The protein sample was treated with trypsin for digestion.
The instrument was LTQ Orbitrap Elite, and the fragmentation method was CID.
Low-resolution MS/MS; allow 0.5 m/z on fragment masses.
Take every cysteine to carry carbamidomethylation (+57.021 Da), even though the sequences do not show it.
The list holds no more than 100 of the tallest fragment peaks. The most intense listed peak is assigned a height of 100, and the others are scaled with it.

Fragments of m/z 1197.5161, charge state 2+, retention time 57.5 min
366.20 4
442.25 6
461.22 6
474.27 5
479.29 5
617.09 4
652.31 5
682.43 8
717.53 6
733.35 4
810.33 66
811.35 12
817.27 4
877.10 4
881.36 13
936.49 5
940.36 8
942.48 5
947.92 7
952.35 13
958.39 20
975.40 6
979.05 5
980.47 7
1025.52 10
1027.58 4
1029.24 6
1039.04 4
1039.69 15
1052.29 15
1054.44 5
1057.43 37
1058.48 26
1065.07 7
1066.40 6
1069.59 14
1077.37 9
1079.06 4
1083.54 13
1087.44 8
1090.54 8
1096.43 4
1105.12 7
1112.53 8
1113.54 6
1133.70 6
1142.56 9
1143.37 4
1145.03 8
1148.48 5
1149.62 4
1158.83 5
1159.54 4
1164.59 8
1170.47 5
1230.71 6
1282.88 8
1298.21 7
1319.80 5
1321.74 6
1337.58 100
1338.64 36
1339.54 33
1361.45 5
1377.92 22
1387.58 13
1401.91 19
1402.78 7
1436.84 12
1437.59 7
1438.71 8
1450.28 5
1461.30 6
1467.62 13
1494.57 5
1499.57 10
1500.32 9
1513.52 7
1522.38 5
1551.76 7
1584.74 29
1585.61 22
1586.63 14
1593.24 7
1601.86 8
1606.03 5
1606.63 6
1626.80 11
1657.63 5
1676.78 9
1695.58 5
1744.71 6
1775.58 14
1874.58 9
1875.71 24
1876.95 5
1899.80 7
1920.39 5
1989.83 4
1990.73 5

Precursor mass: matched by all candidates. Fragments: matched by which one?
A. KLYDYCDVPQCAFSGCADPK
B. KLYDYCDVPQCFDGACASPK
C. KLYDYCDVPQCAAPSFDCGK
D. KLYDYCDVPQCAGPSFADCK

The answer is KLYDYCDVPQCAAPSFDCGK, option C. b and y ions matched in the spectrum: 14 for A, 13 for B, 18 for C and 14 for D.

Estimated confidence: 99%
Fragment ions: 479.29: y_4, 810.33: y_7, 881.36: y_8, 952.35: y_9, 1112.53: y_10, 1337.58: y_12, 1551.76: y_14, 1874.58: y_16, 1989.83: y_17, 1077.37: y_18(2+), 958.39: b_7, 1057.43: b_8, 1513.52: b_12, 1584.74: b_13, 461.22: y_4-H2O, 940.36: b_7-H2O, 811.35: y_7 13C, 1058.48: b_8 13C, 1113.54: y_10 13C, 1338.64: y_12 13C, 1585.61: b_13 13C, 1990.73: y_17 13C